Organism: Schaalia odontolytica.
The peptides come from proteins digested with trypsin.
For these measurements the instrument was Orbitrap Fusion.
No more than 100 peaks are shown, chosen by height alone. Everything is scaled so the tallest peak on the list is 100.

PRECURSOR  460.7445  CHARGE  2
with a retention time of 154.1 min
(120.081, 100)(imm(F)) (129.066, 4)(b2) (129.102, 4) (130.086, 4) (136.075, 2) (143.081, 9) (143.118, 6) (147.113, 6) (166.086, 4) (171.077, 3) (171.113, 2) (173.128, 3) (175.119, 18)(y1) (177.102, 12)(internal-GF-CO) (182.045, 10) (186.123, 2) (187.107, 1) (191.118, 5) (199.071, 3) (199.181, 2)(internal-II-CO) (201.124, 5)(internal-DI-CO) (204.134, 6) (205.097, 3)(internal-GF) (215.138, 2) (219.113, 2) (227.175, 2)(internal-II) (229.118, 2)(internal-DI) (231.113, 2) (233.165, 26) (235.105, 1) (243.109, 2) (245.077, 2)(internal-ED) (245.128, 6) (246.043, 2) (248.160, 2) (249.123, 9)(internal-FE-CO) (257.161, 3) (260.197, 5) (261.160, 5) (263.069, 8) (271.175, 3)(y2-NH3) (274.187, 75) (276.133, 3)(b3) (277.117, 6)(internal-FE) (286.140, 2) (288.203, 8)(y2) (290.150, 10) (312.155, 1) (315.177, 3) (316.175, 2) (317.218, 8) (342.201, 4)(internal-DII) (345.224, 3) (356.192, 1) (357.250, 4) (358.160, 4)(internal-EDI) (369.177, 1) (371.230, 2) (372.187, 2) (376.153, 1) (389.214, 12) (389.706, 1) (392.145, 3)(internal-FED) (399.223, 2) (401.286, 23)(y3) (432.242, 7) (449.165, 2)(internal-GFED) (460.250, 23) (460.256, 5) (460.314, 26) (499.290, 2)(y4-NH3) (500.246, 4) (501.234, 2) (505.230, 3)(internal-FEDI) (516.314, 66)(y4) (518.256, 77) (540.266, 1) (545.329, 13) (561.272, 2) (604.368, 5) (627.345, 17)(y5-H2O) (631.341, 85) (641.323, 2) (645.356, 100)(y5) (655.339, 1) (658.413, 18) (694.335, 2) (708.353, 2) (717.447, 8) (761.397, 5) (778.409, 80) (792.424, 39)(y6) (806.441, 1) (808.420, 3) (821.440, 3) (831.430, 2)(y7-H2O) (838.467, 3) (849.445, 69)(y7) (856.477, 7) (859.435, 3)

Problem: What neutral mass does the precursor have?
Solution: In daltons, 919.474, from (m/z − 1.00728) × 2.

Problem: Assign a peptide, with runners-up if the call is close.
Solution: AGFEDIIR (highly likely, 85%) or AGFEDILR (less likely, 10%)
The sequence fits with Ile and with Leu.
Apparently also in the isolation window: AAFIEDVR, charge 2, m/z 460.75; its peaks: b2 = 143.081 | y2 = 274.187 | b3 = 290.150 | y3 = 389.214 | y4 = 518.256 | y5 = 631.341 | y6 = 778.409